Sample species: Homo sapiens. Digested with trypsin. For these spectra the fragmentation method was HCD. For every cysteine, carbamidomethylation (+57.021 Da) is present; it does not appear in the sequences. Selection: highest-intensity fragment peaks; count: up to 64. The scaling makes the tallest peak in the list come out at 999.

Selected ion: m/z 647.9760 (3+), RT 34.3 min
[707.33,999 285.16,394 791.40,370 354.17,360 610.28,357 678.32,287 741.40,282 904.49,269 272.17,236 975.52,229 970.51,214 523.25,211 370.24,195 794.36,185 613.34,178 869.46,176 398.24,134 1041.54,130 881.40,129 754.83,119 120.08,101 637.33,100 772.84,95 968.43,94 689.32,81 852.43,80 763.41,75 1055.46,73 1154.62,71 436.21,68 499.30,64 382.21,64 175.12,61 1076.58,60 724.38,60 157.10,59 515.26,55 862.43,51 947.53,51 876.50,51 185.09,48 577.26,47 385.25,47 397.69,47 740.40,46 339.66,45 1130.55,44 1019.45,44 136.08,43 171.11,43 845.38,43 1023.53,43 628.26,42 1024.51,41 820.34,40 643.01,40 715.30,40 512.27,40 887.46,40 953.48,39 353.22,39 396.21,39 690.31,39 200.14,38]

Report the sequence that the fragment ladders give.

Precursor: m/z 647.9760; charge: 3+; neutral mass: 1940.906 Da.

Take water plus a proton (19.018) as the start and read the y series from the C-terminus:
y1 175.12: +156.10 = R
y 436.21: +261.09 = possibly C(+57.02) + T, or M(+15.99) + N
y 523.25: +87.04 = S
y 610.28: +87.03 = S
y 707.33: +97.05 = P
y 794.36: +87.03 = S
y 881.40: +87.04 = S
y 968.43: +87.03 = S
y 1055.46: +87.03 = S
Interval from the last y ion to the full peptide (MH+): 886.45 = an unassigned stretch

b ladder, read from the N-terminal end, beginning with a proton (1.007):
b2 171.11: +170.10 = possibly A + V, or G + L/I
b3 285.16: +114.05 = N
b4 398.24: +113.08 = L/I
b 740.40: +342.16 = an unassigned stretch
b 887.46: +147.06 = F

Sequence with mass gaps: [170.10]NL[342.16]FSSSSPSS[261.09]R. L stands for leucine or isoleucine, which have the same mass.

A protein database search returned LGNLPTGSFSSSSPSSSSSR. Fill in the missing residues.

- LG: calculated 170.106, observed 170.10
- PTGS: calculated 342.154, observed 342.16
- SSS: calculated 261.096, observed 261.09
Total: 1940.908 Da calculated, 1940.906 Da from the precursor.

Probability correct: 99%
Peak assignments: 707.33 = y7, 285.16 = b3, 354.17 = y7++, 610.28 = y6, 523.25 = y5, 370.24 = a4, 794.36 = y8, 869.46 = b9-H2O, 398.24 = b4, 881.40 = y9, 120.08 = Imm-F, 772.84 = y16++, 968.43 = y10, 689.32 = y7-H2O, 1055.46 = y11, 436.21 = y4, 382.21 = int(GNLP), 175.12 = y1, 157.10 = int(SP-CO), 185.09 = int(SP), 577.26 = int(PTGSFS), 397.69 = y8++, 740.40 = b8, 1130.55 = b12-H2O, 171.11 = b2, 887.46 = b9, 690.31 = y7-NH3